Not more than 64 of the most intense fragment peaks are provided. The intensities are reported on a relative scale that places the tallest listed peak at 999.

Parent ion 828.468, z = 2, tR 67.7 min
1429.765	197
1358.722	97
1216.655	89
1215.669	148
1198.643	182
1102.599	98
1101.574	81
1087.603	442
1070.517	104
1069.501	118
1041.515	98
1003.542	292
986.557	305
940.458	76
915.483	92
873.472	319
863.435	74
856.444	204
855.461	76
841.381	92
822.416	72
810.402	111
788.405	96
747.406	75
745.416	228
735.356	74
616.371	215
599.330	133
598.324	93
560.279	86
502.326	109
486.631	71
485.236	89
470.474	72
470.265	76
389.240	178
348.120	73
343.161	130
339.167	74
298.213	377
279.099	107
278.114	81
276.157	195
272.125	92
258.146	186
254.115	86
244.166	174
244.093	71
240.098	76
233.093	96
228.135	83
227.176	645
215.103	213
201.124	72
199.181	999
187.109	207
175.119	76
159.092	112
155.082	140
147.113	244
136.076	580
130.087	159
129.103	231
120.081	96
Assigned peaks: 147.113 is y1, 276.157 is y2, 389.240 is y3, 502.326 is y4, 616.371 is y5, 745.416 is y6, 873.472 is y7, 986.557 is y8, 1087.603 is y9, 1215.669 is y10, 1358.722 is y11, 1429.765 is y12, 227.176 is b2, 298.213 is b3, 129.103 is y1-H2O, 130.087 is y1-NH3, 258.146 is y2-H2O, 855.461 is y7-H2O, 856.444 is y7-NH3, 1198.643 is y10-NH3, 199.181 is a2, 187.109 is int AE[Methyl]-CO, 215.103 is int AE[Methyl], 228.135 is int NL, 244.093 is int EN, 254.115 is int E[Methyl]Q-H2O, 272.125 is int E[Methyl]Q, 343.161 is int AE[Methyl]Q, 470.265 is int ENLI, 485.236 is int LQEN
Candidate: LIAE[Methyl]QTLQENLIEK
Posterior probability: 90%
Modified residues: methylation on E4
Matched intensity: 64%
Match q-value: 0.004
Protein: Telomere-associated protein RIF1 (RIF1, Q5UIP0)
Residues: 1468-1481
Protein's organism: Homo sapiens
Order not fixed by the main ion series: none

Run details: The sample material stems from Homo sapiens. Conditions of this sample: strain: HEK293T; material: cells; genotype: SFB tag knock-in at endogenous RIF1 N-terminus; treatment: bait: SFB-RIF1; extract: chromatin fraction, tandem affinity purification. The digest was prepared with trypsin. Instrument used: Q Exactive HF. Fragmentation used: HCD.